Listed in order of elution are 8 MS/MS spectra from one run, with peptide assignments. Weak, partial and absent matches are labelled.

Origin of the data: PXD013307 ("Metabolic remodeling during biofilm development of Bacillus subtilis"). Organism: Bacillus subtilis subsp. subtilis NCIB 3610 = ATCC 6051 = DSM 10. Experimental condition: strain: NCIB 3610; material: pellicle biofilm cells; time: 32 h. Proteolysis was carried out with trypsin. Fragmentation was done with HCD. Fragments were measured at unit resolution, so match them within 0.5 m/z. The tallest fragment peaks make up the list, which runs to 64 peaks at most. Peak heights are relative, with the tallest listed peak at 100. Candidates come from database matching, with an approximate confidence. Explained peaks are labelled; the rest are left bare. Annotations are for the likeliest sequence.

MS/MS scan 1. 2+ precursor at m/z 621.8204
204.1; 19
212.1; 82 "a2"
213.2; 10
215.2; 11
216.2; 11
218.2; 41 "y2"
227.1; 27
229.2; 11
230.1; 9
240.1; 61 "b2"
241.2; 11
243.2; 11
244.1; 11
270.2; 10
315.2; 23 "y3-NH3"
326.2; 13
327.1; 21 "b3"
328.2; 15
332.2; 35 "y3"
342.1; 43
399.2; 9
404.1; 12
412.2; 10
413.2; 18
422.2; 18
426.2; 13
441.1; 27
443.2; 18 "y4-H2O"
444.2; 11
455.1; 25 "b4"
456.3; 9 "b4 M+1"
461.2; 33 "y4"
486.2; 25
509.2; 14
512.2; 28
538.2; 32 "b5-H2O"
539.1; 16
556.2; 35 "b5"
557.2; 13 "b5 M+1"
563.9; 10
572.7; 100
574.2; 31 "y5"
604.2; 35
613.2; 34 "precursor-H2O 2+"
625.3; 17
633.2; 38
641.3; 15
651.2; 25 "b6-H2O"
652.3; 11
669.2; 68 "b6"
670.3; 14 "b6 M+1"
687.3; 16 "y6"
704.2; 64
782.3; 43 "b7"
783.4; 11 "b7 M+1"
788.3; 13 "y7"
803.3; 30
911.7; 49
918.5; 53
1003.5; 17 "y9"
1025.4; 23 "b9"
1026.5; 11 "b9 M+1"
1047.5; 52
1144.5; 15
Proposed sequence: QE[Dehydrated]SQTLIENAK
Probability: 50%
Alternatives: QES[Dehydrated]QTLIENAK (confidence 20%); QESQT[Dehydrated]LIENAK (confidence 10%)

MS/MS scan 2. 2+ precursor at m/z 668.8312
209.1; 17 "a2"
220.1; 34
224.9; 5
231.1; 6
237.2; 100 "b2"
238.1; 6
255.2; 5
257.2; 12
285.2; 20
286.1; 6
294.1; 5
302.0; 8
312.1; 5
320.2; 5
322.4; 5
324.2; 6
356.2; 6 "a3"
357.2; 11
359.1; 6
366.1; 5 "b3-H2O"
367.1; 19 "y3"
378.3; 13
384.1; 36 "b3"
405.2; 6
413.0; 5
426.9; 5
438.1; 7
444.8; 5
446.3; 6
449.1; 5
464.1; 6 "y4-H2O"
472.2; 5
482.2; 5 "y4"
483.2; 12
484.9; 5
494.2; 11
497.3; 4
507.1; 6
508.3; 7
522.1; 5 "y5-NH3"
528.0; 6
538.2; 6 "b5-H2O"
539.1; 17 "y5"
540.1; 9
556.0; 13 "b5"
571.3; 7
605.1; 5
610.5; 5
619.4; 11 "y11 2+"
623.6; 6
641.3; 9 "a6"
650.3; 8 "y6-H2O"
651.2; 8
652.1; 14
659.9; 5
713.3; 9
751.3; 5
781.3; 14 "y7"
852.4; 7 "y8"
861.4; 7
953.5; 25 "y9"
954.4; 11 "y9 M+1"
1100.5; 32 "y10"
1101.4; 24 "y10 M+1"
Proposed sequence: VHFTAIEGDGYK
Probability: 99%
Alternatives: n/a
Chemical formula: C61H89N15O19 | Theoretical neutral mass: 1335.6459 Da | Error: +1.4 ppm | Cleavages seen: 8 of 11

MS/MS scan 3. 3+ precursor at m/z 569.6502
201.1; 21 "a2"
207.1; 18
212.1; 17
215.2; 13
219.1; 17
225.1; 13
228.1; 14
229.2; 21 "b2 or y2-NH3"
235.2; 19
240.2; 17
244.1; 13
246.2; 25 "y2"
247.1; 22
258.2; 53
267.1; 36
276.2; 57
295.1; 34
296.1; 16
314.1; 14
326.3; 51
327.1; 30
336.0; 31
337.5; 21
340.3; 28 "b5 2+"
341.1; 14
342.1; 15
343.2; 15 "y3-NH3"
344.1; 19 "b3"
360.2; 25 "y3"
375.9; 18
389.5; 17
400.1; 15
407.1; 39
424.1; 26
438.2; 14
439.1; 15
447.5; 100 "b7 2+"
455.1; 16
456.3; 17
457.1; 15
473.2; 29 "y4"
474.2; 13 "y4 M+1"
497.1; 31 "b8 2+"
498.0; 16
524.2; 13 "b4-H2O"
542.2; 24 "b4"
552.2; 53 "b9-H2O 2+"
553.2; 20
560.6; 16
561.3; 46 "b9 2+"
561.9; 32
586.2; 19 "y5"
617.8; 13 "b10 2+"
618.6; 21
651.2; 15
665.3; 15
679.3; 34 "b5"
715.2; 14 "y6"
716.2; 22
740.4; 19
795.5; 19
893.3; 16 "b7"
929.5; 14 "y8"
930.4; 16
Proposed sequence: VEDK[Butyryl]HVDVEIINVK
Probability: 45%
Alternatives: VEDK[Butyryl]HVDVEILNVK (confidence 45%)

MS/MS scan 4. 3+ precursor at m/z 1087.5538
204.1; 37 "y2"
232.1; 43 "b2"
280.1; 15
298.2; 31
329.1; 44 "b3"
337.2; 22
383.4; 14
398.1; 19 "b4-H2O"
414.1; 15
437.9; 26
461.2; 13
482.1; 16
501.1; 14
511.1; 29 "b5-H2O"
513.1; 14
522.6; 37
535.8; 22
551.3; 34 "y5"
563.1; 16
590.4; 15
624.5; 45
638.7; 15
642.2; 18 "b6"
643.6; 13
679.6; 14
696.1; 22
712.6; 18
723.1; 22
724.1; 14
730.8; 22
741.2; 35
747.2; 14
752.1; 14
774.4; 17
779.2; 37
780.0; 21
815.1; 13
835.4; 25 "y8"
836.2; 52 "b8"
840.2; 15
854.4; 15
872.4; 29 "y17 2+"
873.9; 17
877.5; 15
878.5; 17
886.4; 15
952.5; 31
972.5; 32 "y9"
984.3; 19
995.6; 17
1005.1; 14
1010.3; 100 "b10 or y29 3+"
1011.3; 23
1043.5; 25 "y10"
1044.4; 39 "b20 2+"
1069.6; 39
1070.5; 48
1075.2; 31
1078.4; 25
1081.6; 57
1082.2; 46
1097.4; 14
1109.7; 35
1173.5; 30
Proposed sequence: C[Carbamidomethyl]APSILHGSSQHIEGTIIGEEAHGARPHLGK picked at isotope +1
Probability: 98%
Alternatives: n/a
Chemical formula: C139H223N45O44S | Theoretical neutral mass: 3258.6316 Da | Cleavages seen: 11 of 30

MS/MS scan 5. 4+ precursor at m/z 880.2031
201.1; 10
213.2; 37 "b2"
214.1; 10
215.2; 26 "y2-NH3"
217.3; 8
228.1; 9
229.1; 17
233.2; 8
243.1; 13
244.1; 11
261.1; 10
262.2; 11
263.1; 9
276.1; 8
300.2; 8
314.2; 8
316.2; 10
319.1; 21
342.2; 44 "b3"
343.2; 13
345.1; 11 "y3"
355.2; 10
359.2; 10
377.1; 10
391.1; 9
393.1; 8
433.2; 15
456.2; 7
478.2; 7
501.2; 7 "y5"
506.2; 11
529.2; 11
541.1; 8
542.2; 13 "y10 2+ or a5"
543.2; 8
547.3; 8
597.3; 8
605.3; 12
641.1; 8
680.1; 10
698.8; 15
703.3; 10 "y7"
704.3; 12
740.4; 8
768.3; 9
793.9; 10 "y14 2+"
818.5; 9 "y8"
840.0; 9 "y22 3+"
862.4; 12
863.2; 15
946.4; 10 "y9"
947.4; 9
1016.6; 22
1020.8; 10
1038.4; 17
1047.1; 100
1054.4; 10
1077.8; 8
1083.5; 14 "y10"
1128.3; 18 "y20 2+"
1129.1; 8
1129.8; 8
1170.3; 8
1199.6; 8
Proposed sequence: IVEIN[Deamidated]GFNIDFYPTGHLVYIQHQDTTGVIGR
Probability: 55%
Alternatives: IVEINGFNIDFYPTGHLVYIQHQDTTGVIGR picked at isotope +1 (confidence 15%); IVEINGFN[Deamidated]IDFYPTGHLVYIQHQDTTGVIGR (confidence 5%); IVEINGFNIDFYPTGHLVYIQ[Deamidated]HQDTTGVIGR (confidence 5%)

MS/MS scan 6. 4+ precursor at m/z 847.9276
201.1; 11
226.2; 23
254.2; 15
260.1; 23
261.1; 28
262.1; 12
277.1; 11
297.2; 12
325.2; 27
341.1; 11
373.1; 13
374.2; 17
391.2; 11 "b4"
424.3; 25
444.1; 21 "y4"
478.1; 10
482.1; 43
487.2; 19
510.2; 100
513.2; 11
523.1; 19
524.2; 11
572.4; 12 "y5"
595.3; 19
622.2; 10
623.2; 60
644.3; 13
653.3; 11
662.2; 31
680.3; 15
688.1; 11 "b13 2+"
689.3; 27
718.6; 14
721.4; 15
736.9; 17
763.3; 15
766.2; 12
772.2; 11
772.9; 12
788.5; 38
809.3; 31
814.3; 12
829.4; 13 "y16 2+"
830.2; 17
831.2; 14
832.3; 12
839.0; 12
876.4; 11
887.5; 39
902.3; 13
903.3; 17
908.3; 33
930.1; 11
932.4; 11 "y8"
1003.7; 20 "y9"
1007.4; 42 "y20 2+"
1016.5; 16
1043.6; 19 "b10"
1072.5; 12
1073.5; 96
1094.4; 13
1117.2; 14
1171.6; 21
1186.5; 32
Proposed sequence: GGFETSVDHILFANGGQNAIAATLASLC[Carbamidomethyl]KPGDR picked at isotope +1
Probability: 85%
Alternatives: n/a
Chemical formula: C146H231N43O48S | Theoretical neutral mass: 3386.6677 Da | Cleavages seen: 8 of 32

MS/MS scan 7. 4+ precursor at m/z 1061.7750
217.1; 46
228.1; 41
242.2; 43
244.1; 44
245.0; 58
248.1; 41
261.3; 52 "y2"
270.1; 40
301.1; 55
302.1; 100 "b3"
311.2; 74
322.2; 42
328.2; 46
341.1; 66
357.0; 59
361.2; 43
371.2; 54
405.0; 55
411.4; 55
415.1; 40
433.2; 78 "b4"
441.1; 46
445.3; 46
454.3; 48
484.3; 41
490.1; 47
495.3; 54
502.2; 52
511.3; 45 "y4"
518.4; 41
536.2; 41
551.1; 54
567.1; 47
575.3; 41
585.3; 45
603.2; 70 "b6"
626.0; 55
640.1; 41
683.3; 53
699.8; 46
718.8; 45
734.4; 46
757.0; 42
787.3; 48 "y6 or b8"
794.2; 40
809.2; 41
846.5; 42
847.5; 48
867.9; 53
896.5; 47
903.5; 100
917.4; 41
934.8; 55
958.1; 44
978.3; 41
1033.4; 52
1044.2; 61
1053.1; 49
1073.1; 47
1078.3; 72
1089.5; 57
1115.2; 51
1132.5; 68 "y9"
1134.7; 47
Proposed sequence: IGMMLGIASC[Carbamidomethyl]ITEEPIEIEHTDAIHVSYPTFFEHLNK picked at isotope +1
Probability: 90%
Alternatives: n/a
Chemical formula: C190H292N46O58S3 | Theoretical neutral mass: 4242.0476 Da | Cleavages seen: 6 of 36

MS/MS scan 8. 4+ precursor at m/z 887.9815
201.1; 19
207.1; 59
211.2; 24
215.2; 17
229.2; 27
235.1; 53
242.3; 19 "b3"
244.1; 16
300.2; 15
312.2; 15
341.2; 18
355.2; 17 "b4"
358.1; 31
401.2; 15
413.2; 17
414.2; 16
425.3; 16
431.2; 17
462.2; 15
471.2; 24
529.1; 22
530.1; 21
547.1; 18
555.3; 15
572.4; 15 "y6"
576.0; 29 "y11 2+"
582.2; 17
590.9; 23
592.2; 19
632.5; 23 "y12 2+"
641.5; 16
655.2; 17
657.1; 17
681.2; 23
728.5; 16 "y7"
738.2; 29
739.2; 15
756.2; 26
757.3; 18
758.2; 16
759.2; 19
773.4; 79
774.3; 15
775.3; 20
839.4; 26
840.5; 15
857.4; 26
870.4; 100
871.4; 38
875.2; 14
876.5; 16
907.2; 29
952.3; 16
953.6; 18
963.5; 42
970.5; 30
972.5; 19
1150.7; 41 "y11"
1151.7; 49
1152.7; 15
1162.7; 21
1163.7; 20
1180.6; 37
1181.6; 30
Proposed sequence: IAGIVDGGPTGIGVESTVLSC[Carbamidomethyl]ADDIPVLLRPGGITK picked at isotope +1
Probability: 60%
Alternatives: n/a